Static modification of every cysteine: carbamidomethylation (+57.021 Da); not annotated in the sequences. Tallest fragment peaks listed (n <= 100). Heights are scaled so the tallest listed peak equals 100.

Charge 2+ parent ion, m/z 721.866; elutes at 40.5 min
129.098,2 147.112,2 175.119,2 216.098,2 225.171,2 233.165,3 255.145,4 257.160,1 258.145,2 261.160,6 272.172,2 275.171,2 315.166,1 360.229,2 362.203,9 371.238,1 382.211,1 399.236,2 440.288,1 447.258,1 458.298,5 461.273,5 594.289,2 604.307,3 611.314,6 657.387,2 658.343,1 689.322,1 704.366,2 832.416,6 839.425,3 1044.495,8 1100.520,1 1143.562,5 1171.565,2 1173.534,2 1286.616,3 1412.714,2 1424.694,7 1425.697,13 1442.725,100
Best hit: RLEPDVESSSAPR (confidence 99%)
PTMs: none
Molecular formula: C59H99N19O23
Share of listed intensity explained: 67%
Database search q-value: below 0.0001
Neutral mass: 1441.717 Da
Fragment assignments:
- 175.12: y1
- 272.17: y2
- 604.31: y6
- 832.42: y8
- 1044.50: y10
- 1173.53: y11
- 1286.62: y12
- 399.24: b3
- 611.31: b5
- 839.43: b7
- 1100.52: b10
- 1171.57: b11
- 255.15: y2-NH3
- 382.21: b3-NH3
- 594.29: b5-NH3
- 371.24: a3
- 1143.56: a11
- 1442.73: parent

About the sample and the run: Sample conditions: organism: Cuerna striata; material: spermatostyles (pooled from several males); extract: SDS-PAGE gel slice, in-gel tryptic digest; fraction: gel slice 2. The peptides result from digestion with trypsin. Instrument for these spectra: Orbitrap Fusion Lumos.